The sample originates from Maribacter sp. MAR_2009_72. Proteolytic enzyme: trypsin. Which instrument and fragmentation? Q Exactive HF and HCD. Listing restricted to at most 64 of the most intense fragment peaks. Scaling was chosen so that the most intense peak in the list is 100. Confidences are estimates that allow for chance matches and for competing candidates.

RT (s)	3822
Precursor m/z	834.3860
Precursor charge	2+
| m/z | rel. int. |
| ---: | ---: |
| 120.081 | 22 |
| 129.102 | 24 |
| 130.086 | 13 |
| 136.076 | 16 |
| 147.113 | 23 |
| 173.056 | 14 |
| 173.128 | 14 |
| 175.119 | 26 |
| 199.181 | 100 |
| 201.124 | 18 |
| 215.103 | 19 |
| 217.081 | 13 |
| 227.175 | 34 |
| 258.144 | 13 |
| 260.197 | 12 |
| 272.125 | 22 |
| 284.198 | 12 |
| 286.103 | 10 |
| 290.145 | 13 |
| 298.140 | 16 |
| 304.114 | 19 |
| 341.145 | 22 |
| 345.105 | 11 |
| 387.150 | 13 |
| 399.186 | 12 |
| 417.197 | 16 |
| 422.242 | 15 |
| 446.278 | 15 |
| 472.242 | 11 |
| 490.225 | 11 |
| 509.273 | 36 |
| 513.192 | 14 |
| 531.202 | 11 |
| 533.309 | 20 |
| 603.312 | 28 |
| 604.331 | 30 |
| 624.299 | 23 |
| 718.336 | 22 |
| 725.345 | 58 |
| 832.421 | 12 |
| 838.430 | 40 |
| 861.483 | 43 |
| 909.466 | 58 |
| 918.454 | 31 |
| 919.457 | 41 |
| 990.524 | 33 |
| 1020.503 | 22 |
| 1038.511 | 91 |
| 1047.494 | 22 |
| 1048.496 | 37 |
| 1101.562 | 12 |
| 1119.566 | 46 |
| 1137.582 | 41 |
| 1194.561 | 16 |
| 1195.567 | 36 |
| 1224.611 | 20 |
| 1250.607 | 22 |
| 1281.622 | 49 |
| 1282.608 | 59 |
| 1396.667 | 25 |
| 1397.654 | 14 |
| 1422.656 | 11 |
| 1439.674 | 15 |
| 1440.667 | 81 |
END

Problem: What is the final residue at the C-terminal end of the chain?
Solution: Lysine (K).

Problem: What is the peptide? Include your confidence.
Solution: GDVDGSVEALTDSFQK, 90%

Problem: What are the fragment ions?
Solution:
mz,ion
1038.511,y9
725.345,y6
909.466,y8
1281.622,y12
1119.566,y10-H2O
1137.582,y10
838.430,y7
509.273,y4
1396.667,y13
129.102,y1-H2O
147.113,y1
624.299,y5
272.125,b3
1020.503,y9-H2O
120.081,immonium F
1224.611,y11
304.114,internal-TDS
417.197,internal-LTDS
422.242,y3
173.056,b2
513.192,b6-H2O
258.144,y2-NH3
130.086,y1-NH3
387.150,b4
531.202,b6
286.103,internal-TDS-H2O
Probable second peptide in the scan: ILGTSFESLDLAEDR, charge 2, m/z 833.42; its peaks: y1 175.119, b2 227.175, b3 284.198, y2 290.145, y4 490.225, y5 603.312, y6 718.336, y8 918.454, y9 1047.494, y10 1194.561, y13 1439.674